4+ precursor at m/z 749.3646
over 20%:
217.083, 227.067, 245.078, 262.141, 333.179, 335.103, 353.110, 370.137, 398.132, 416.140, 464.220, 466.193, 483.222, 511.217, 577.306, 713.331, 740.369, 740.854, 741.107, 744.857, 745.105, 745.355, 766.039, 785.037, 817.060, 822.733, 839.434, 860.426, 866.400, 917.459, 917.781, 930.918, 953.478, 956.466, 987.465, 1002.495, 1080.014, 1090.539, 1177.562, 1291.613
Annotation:
262.14: y2+ +DK
333.18: y3+ +A
464.22: y4+ +M
577.31: y5+ +I
740.37: y6+ +Y
839.43: y7+ +V
953.48: y8+ +N
1090.54: y9+ +H
1177.56: y10+ +S
1291.61: y11+ +N
866.40: y14++ +YNY
930.92: y15++ +E
987.47: y16++ +L
1080.01: y17++ +K[Carbamidomethyl]
766.04: y18+++ +H
785.04: y19+++ +G
822.73: y20+++ +L
860.43: y21+++ +I
917.46: y23+++ +GN
245.08: b2+ +ED
416.14: b4+ +GN
227.07: b2-H2O+
398.13: b4-H2O+
511.22: b5-H2O+
217.08: a2+
744.86: p-H2O++++
745.11: p-NH3++++
745.36: p-NH3++++ isotope
Top hit: EDGNILGHK[Carbamidomethyl]LEYNYNSHNVYIMADK
Match confidence: 65%
Also possible: EDGNILGH[Carbamidomethyl]KLEYNYNSHNVYIMADK, probability 20%
Same sequence; the site is what is uncertain.
From protein: Green fluorescent protein (GFP, P42212); Protein positions: 132-156; Taxon: Aequorea victoria

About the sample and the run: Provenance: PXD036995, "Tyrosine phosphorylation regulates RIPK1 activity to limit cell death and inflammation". Material from Homo sapiens was analysed. Experimental condition: strain: HEK293T; material: cells; genotype: overexpression of Flag-tagged human RIPK1; treatment: anti-Flag pull-down of Flag-RIPK1; extract: anti-Flag immunoprecipitate, in-gel tryptic digest. Protease used: trypsin. How were the spectra acquired? On Orbitrap Fusion, using HCD.